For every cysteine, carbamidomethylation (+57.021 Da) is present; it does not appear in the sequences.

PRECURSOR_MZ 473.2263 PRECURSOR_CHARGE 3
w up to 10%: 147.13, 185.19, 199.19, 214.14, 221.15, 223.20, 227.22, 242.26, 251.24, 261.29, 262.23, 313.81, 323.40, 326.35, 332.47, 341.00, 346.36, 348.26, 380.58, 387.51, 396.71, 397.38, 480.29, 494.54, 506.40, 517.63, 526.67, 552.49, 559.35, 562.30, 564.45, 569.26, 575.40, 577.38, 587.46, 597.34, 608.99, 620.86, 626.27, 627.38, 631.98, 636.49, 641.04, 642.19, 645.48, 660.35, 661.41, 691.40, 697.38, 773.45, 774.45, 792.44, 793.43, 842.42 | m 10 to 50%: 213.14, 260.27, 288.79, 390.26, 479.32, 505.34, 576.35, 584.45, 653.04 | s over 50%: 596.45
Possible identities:
#1 HLDLM[+15.9949]TDADSRK, 90%
Modified residues: oxidation on M5
Mass error: -6.8 ppm
Cleavages seen: 9 of 11
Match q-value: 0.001
Species: Bdellovibrio bacteriovorus
Residues the ladder does not order: D3-L4, S10-R11
Fragment matches:
  147.13 y1
  390.26 y3
  505.34 y4
  576.35 y5
  288.79 y5++
  691.40 y6
  346.36 y6++
  792.44 y7
  396.71 y7++
  584.45 y10++
  641.04 y11++
  251.24 b2
  479.32 b4
  626.27 b5
  842.42 b7
  559.35 y5-NH3
  348.26 b3-H2O
  223.20 a2
  480.29 b4 isotope
  506.40 y4 isotope
  577.38 y5 isotope
  793.43 y7 isotope

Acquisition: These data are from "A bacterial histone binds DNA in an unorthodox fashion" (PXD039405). The sample: organism: Bdellovibrio bacteriovorus; material: cells; extract: sucrose gradient top fraction (soluble cytosolic proteins); method: LTQ Orbitrap Velos, CID, 120 min stepped gradient. The digesting enzyme was trypsin. Fragmentation method: CID. Fragment m/z values are accurate only to about 0.5.